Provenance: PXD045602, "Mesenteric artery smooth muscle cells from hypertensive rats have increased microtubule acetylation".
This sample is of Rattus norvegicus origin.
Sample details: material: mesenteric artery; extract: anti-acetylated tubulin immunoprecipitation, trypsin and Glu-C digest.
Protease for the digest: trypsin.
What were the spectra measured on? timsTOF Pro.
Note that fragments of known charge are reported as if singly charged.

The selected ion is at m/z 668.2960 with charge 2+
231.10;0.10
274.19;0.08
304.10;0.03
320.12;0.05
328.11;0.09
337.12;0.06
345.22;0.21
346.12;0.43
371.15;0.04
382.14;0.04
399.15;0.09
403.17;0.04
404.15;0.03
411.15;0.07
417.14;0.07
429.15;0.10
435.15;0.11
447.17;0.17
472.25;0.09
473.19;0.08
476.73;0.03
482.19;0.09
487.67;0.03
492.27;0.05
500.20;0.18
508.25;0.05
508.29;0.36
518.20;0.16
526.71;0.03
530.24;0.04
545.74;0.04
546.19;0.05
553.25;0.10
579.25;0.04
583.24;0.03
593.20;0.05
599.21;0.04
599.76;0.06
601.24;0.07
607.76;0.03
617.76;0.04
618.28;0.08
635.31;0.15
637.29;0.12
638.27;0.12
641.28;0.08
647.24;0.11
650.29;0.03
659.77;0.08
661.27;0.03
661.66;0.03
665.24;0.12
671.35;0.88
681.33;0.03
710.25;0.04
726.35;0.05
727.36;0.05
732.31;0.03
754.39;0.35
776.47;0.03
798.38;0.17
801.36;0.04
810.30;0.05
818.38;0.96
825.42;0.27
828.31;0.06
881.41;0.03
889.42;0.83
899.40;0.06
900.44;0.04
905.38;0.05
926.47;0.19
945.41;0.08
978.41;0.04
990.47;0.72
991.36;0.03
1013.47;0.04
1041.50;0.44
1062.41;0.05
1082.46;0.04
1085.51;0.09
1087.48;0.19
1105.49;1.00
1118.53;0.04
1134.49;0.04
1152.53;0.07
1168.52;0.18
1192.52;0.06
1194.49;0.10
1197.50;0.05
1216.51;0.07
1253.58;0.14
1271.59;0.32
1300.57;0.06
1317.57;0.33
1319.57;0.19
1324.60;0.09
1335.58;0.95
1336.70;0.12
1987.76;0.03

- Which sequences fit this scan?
  TEDTAIYYCTR
Certainty: confident, 99%

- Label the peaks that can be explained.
  818.38,y6
889.42,y7
990.47,y8
1105.49,y9
553.25,y9++
231.10,b2
346.12,b3
447.17,b4
518.20,b5
801.36,y6-NH3
1087.48,y9-H2O
1216.51,y10-H2O
328.11,b3-H2O
429.15,b4-H2O
500.20,b5-H2O
1335.58,p

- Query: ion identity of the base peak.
  Identity of m/z 1105.49: y9 - the last 9 residues (DTAIYYCTR), charge 1+.

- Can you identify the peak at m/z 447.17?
  The peak at m/z 447.17 is assigned to b4, which represents the first 4 residues (TEDT), charge 1+.

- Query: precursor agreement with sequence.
  Calculation gives m/z 668.2979, hence an error of -2.9 ppm.